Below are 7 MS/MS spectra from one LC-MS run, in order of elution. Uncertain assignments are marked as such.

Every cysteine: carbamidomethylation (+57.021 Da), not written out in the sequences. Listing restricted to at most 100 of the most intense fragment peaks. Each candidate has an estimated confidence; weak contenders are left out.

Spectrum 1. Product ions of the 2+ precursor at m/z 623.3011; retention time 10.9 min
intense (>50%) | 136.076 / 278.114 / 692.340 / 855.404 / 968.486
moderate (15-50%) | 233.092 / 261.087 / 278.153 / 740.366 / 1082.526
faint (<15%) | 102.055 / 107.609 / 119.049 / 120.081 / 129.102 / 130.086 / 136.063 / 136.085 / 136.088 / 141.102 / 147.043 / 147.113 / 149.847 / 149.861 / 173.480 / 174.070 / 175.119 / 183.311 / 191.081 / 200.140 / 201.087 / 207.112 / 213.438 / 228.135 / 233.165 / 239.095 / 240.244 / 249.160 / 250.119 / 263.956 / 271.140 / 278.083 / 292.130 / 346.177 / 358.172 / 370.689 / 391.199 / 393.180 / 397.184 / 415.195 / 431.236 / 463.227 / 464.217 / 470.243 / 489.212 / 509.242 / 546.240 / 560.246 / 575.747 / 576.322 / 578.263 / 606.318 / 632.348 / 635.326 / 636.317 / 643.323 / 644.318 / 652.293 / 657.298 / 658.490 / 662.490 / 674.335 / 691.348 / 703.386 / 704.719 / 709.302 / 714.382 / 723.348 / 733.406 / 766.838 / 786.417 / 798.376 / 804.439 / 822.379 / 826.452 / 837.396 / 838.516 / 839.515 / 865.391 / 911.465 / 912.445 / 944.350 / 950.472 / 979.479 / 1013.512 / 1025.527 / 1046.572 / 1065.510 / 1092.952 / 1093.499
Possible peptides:
1) YNLYGK[GG]DMK: confident
Modified residues: a diglycine remnant of ubiquitin on K6
Formula: C55H84N14O17S
Species: Mus musculus
Fragment annotation: 855.404 [y6]; 136.076 [imm Y]; 278.114 [b2]; 692.340 [y5]; 968.486 [y7]; 1082.526 [y8]; 261.087 [b2-NH3]; 278.153 [y2]; 391.199 [b3]; 200.140 [int. NL-CO]; 463.227 [int. YGK[GG]]; 250.119 [a2]; 129.102 [y1-H2O]; 147.113 [y1]; 393.180 [y3]; 415.195 [int. GK[GG]D]; 1065.510 [y8-NH3]; 837.396 [y6-H2O]; 228.135 [int. NL]; 489.212 [int. K[GG]DM]; 130.086 [y1-NH3]; 674.335 [y5-H2O]; 950.472 [y7-H2O]; 358.172 [int. K[GG]D]

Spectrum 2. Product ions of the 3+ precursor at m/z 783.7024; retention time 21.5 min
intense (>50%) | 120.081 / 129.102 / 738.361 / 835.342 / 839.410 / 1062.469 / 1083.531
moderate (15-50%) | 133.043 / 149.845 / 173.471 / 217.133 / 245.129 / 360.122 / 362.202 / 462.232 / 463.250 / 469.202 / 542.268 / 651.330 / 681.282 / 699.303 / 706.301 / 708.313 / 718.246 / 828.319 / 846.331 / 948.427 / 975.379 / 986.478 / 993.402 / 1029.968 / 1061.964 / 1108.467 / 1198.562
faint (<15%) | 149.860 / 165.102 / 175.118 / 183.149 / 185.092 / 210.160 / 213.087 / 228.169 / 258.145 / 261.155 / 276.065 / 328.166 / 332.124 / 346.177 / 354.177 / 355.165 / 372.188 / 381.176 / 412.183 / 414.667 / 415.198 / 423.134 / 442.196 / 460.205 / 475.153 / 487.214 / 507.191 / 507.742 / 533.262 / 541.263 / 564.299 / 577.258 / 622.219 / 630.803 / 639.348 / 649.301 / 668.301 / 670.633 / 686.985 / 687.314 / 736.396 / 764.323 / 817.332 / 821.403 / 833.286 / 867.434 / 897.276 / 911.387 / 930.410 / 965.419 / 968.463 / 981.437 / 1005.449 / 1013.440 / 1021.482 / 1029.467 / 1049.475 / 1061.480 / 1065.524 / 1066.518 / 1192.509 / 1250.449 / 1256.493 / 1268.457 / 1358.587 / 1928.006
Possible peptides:
1) KVPPADLK[GG]MM[Oxidation]CLEEDASER: possible
2) KVPPADLK[GG]M[Oxidation]MCLEEDASER: possible
Too few site-determining ions to place the modification firmly.
Species: Mus musculus
Fragment annotation (first sequence): 835.342 [y7]; 706.301 [y6]; 948.427 [y8]; 462.232 [y4]; 1108.467 [y9]; 133.043 [imm C(cam)]; 577.258 [y5]; 175.118 [y1]; 1061.480 [y17++]; 1029.467 [y17-CH4SO++]; 930.410 [y8-H2O]; 210.160 [b2-H2O]; 817.332 [y7-H2O]; 228.169 [b2]

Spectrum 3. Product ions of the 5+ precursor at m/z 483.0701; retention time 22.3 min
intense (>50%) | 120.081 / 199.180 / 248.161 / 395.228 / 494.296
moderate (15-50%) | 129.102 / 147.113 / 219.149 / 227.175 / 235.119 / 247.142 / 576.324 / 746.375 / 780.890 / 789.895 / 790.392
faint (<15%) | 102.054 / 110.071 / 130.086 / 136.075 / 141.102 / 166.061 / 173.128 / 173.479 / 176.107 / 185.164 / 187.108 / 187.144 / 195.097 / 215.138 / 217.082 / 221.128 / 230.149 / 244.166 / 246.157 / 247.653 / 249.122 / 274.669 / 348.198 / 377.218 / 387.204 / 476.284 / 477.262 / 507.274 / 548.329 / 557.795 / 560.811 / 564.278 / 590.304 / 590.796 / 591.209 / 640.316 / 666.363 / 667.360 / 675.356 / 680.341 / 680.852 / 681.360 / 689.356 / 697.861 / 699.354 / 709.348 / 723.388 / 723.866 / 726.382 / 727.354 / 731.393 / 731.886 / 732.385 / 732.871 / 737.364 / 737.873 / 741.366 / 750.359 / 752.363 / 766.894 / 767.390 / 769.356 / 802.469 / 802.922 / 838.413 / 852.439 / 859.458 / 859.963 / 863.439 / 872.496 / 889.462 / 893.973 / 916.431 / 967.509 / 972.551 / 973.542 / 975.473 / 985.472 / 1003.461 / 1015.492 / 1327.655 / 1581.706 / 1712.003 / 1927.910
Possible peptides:
1) LLPHK[GG]VFEGNRPTNSIVFTK: probable
Modified residues: a diglycine remnant of ubiquitin on K5
Formula: C110H175N31O30
Species: Mus musculus
Fragment annotation: 199.180 [a2]; 494.296 [y4]; 248.161 [y2]; 395.228 [y3]; 120.081 [imm F]; 129.102 [y1-H2O]; 227.175 [b2]; 235.119 [int. PH]; 147.113 [y1]; 219.149 [int. VF-CO]; 576.324 [int. PHK[GG]V]; 247.142 [int. VF]; 110.071 [imm H]; 859.963 [b14++ 13C]; 723.388 [int. PHK[GG]VF]; 130.086 [y1-NH3]; 230.149 [y2-H2O]; 732.385 [y13++ 13C]; 249.122 [int. FT]; 667.360 [y12++]; 731.886 [y13++]; 852.439 [int. PHK[GG]VFE]; 859.458 [b14++]; 221.128 [int. FT-CO]; 247.653 [y4++]; 377.218 [y3-H2O]; 893.973 [b15-H2O++]; 102.054 [imm E]; 967.509 [y16-NH3++]; 476.284 [y4-H2O]

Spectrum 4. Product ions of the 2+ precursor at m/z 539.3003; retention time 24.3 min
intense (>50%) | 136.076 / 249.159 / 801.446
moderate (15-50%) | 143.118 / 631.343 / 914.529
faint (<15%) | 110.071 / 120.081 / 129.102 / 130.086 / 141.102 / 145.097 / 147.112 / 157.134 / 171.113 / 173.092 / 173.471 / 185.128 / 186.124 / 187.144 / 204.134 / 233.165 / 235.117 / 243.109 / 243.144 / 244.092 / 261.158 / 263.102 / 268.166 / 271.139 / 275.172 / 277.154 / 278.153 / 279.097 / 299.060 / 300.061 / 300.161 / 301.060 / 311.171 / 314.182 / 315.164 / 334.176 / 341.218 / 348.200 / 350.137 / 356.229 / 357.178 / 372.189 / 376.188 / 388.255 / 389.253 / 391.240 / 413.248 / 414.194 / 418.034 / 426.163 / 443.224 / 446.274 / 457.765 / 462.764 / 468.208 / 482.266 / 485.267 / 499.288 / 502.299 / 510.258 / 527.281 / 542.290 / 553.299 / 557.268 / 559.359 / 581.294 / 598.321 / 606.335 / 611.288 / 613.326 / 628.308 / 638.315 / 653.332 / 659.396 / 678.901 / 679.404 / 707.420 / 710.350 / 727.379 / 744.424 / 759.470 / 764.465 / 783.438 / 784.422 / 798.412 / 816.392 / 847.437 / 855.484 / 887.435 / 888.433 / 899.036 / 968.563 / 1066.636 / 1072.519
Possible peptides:
1) YLGIENLAGK: confident
Modified residues: none
Formula: C49H80N12O15
Species: Mus musculus
Fragment annotation: 801.446 [y8]; 136.076 [imm Y]; 249.159 [a2]; 143.118 [int. LG-CO]; 631.343 [y6]; 914.529 [y9]; 277.154 [b2]; 275.172 [y3]; 129.102 [y1-H2O]; 147.112 [y1]; 502.299 [y5]; 334.176 [b3]; 171.113 [int. LG]; 204.134 [y2]; 744.424 [y7]; 388.255 [y4]; 613.326 [y6-H2O]; 130.086 [y1-NH3]; 357.178 [int. IEN]; 784.422 [y8-NH3]; 244.092 [int. EN]; 157.134 [int. LA-CO]; 457.765 [y9++]; 783.438 [y8-H2O]; 485.267 [y5-NH3]; 185.128 [int. LA]; 186.124 [y2-H2O]

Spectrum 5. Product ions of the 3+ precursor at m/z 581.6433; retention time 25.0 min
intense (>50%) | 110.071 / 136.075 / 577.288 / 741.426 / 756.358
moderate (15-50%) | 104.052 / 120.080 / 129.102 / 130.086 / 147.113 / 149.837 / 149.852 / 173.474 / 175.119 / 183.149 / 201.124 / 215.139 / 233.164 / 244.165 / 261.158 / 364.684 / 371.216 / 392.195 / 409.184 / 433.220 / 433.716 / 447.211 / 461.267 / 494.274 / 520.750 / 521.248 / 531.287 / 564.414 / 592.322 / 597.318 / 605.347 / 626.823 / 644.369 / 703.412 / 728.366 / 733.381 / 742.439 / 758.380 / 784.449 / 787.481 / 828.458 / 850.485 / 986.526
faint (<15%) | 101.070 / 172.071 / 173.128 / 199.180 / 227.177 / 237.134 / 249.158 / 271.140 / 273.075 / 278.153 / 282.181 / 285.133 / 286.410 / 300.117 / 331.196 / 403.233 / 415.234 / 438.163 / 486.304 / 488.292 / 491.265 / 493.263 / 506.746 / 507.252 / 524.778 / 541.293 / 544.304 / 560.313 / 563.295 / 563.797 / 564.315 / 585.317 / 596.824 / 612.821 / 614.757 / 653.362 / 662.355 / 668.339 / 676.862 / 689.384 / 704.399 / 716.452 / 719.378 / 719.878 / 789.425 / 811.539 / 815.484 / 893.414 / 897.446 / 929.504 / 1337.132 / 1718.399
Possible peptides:
1) NGVK[GG]IMGTSPLQIDR: confident
Modified residues: a diglycine remnant of ubiquitin on K4
Formula: C73H127N23O24S
Species: Mus musculus
Fragment annotation: 741.426 [y6]; 531.287 [y4]; 175.119 [y1]; 644.369 [y5]; 104.052 [imm M]; 371.216 [y6++]; 986.526 [y9]; 828.458 [y7]; 403.233 [y3]; 172.071 [b2]; 271.140 [b3]; 929.504 [y8]; 101.070 [imm Q]

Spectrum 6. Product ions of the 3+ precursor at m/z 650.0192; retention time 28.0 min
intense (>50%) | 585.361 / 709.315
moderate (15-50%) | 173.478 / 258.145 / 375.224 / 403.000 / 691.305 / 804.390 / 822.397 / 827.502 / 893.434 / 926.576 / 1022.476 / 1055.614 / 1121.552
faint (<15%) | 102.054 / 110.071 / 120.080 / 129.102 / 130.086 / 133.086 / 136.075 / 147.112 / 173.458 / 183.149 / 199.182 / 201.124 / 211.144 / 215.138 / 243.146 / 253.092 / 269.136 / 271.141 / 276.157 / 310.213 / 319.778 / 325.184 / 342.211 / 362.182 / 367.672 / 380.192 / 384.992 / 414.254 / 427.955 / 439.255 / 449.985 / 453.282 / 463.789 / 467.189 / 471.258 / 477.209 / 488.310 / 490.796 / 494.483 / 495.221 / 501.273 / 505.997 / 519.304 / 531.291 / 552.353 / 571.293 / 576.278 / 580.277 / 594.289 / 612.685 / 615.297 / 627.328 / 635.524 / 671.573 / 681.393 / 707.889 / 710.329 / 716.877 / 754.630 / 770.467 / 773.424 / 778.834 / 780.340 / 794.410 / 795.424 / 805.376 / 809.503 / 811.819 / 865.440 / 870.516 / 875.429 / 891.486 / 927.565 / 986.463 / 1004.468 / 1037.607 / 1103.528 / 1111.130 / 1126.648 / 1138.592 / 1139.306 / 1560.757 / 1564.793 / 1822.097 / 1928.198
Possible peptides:
1) ELHDVDLAEVK[GG]PLVEK: confident
Modified residues: a diglycine remnant of ubiquitin on K11
Formula: C86H142N22O29
Species: Mus musculus
Fragment annotation: 585.361 [y5]; 709.315 [b6]; 822.397 [b7]; 827.502 [y6]; 1022.476 [b9]; 893.434 [b8]; 691.305 [b6-H2O]; 926.576 [y7]; 1055.614 [y8]; 804.390 [b7-H2O]; 375.224 [y3]; 1121.552 [b10]; 258.145 [y2-H2O]; 276.157 [y2]; 147.112 [y1]; 594.289 [b5]; 380.192 [b3]; 495.221 [b4]; 211.144 [int. PL]; 1004.468 [b9-H2O]; 102.054 [a1]; 110.071 [imm H]; 129.102 [y1-H2O]; 552.353 [int. VK[GG]PL]; 467.189 [int. HDVD]; 875.429 [b8-H2O]; 439.255 [int. PLVE]; 215.138 [a2]; 576.278 [b5-H2O]; 463.789 [y7++]; 477.209 [b4-H2O]; 310.213 [int. PLV]; 253.092 [int. HD]; 183.149 [int. PL-CO]; 1103.528 [b10-H2O]; 414.254 [y6++]; 1126.648 [y9]; 1037.607 [y8-H2O]; 130.086 [y1-NH3]; 519.304 [y8-H2O++]; 471.258 [int. EVK[GG]]; 488.310 [y4]; 794.410 [a7]; 453.282 [int. K[GG]PL]; 865.440 [a8]; 362.182 [b3-H2O]

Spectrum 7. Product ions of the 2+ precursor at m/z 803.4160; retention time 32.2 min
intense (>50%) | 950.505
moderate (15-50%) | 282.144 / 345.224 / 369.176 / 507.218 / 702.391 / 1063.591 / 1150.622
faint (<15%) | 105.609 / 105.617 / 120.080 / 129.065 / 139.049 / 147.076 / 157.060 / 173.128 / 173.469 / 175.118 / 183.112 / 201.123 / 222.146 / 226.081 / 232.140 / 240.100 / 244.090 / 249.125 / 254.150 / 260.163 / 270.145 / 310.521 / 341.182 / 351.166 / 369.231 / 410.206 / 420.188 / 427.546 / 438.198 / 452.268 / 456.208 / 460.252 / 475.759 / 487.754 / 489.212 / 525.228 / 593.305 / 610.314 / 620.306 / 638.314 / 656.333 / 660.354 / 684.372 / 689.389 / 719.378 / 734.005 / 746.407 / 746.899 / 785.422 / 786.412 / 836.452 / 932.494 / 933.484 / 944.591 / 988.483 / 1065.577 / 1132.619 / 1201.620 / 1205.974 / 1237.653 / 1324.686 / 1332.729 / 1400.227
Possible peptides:
1) [Gln->pyro-Glu]-QGLSSSIFTK[GG]DLGR: confident
Modified residues: cyclisation to pyroglutamate on the N-terminus and a diglycine remnant of ubiquitin on K10
Formula: C69H112N20O24
Species: Mus musculus
Fragment annotation: 950.505 [y7]; 369.176 [b4]; 1150.622 [y9]; 1063.591 [y8]; 345.224 [y3]; 702.391 [y5]; 282.144 [b3]; 341.182 [a4]; 1237.653 [y10]; 460.252 [y4]; 254.150 [a3]; 438.198 [b5-H2O]; 232.140 [y2]; 351.166 [b4-H2O]; 525.228 [b6-H2O]; 173.128 [int. LS-CO]; 475.759 [y7++]; 201.123 [int. LS]; 638.314 [b7-H2O]; 175.118 [y1]; 932.494 [y7-H2O]; 1324.686 [y11]; 933.484 [y7-NH3]; 456.208 [b5]; 786.412 [y6-NH3]; 1132.619 [y9-H2O]; 120.080 [imm F]; 785.422 [y6-H2O]; 183.112 [int. LS-H2O]; 684.372 [y5-H2O]; 249.125 [int. FT]; 656.333 [b7]

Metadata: This sample is of Mus musculus origin. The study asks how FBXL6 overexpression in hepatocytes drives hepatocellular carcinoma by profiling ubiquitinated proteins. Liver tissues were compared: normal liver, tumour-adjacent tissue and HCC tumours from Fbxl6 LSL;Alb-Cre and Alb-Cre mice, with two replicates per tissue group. Experimental condition: material: liver tissue; health: hepatocellular carcinoma. The peptides come from proteins digested with trypsin. Spectra were acquired by HCD fragmentation; the instrument was Orbitrap Fusion.